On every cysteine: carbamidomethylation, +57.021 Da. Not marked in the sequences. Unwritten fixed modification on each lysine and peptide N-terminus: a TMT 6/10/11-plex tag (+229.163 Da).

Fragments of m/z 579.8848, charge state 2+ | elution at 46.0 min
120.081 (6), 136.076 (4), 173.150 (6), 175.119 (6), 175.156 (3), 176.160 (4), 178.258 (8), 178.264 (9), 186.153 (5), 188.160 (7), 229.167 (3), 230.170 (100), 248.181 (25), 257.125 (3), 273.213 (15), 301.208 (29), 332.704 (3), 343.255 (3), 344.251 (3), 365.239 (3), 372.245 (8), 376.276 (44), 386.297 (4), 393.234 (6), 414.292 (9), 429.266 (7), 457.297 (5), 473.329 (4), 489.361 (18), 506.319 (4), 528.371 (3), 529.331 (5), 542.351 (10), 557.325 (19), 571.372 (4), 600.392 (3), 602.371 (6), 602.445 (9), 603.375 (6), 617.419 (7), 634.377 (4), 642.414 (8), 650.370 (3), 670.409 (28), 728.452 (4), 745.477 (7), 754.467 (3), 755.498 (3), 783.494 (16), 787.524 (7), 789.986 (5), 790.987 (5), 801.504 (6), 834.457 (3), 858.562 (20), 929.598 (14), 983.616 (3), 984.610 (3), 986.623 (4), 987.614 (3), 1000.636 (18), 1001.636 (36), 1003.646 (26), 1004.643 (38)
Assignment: AAGQLLK (confidence 0.99)
Molecular formula: C47[13C]8H97N11[15N]2O13 | Theoretical neutral mass: 1157.7538 Da | Intensity explained: 50% | From protein: Methyltransferase-like 26 (Mettl26, G3HBT8) | Taxon: Cricetulus griseus
Assigned peaks:
whole tag: 230.170
y1: 376.276
b1: 301.208
b5: 670.409
y6: 858.562
b4: 557.325
y2: 489.361
b6: 783.494
a1: 273.213
y3: 602.445
a5: 642.414
b2: 372.245
b3: 429.266
y5: 787.524
a4: 529.331
precursor-NH3^2: 571.372
a6: 755.498
int(AGQ): 257.125
a2: 344.251

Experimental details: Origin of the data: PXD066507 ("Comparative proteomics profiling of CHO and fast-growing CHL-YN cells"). Organism: Cricetulus griseus. Conditions of this sample: tmt channels: CHO-K1-IgG cells, CHL-YN-IgG cells, lung tissue (triplicates); fraction: 12. Protease used: trypsin. Recorded with HCD fragmentation (instrument: Orbitrap Fusion Lumos).